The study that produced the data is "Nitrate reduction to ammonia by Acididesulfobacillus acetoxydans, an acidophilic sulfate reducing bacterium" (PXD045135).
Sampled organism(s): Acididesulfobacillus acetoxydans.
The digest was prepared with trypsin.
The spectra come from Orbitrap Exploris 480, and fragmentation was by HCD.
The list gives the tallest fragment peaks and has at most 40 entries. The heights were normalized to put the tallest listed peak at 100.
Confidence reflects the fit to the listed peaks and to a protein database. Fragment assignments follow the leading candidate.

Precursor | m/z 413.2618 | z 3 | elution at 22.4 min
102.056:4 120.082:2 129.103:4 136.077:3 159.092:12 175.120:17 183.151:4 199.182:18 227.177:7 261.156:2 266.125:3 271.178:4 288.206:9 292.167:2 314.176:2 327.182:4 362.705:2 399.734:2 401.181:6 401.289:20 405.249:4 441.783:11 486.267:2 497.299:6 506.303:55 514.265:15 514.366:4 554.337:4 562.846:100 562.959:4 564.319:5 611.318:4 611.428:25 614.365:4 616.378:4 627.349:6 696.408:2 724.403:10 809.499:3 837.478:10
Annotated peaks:
m/z 175.120: y1
m/z 288.206: y2
m/z 401.289: y3
m/z 611.428: y5
m/z 441.783: y7(2+)
m/z 506.303: y8(2+)
m/z 562.846: y9(2+)
m/z 227.177: b2
m/z 627.349: b5
m/z 314.176: b5(2+)
m/z 724.403: b6
m/z 362.705: b6(2+)
m/z 837.478: b7
m/z 271.178: y2-NH3
m/z 497.299: y8-H2O(2+)
m/z 554.337: y9-NH3(2+)
m/z 199.182: a2
m/z 696.408: a6
m/z 401.181: ERD internal
m/z 514.265: LERD internal
m/z 102.056: immonium E
Rank 1: ILERDPLILR (confident)
Elemental formula: C56H100N16O15
Calculated mass: 1236.7554 Da
Mass error: +6.6 ppm
Cleavages seen: 8 of 9
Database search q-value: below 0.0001
Observed mass: 1236.764 Da
Stretches of unproven order: R4-D5